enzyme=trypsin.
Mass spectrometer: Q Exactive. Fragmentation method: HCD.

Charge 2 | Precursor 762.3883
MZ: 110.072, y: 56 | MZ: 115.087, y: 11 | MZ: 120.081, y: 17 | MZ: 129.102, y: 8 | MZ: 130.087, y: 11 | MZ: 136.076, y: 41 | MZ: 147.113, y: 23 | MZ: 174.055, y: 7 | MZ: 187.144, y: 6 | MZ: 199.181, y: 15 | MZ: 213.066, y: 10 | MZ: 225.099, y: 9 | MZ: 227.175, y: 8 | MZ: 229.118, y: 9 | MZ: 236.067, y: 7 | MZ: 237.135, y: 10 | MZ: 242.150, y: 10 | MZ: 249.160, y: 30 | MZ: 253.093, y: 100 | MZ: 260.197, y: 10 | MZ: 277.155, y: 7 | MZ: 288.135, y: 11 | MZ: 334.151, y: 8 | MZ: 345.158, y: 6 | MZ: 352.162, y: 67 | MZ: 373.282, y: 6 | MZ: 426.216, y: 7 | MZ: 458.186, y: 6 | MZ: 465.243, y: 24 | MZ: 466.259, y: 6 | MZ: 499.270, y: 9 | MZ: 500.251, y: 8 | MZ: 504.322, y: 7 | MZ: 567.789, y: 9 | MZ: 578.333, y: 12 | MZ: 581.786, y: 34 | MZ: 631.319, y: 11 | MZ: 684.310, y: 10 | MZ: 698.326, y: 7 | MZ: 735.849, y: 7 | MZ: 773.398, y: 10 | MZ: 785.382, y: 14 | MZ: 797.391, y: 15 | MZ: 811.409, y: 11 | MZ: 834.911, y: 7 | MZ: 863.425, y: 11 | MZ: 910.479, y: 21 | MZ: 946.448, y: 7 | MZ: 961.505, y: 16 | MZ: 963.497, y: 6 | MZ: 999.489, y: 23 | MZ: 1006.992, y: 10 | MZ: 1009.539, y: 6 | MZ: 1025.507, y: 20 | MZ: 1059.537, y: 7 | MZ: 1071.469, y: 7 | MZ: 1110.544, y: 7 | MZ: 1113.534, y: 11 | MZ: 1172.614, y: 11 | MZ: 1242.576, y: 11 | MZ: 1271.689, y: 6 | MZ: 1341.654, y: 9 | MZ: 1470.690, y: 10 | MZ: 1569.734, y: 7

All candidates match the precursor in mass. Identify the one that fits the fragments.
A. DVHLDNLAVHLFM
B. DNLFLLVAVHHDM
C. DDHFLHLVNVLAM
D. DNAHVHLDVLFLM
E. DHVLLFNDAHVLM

Select E (DHVLLFNDAHVLM). Matched b and y fragment ions: 4 for A, 0 for B, 0 for C, 1 for D and 12 for E.

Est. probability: 98%
Identified fragments: 253.093 b2; 352.162 b3; 110.072 immonium H; 581.786 b10++; 465.243 b4; 1025.507 b9; 120.081 immonium F; 199.181 internal-LL-CO; 578.333 b5; 1172.614 y10; 631.319 b11++; 237.135 internal-HV; 225.099 a2; 499.270 y4; 227.175 internal-LL; 334.151 b3-H2O; 946.448 y8; 1059.537 y9; 1271.689 y11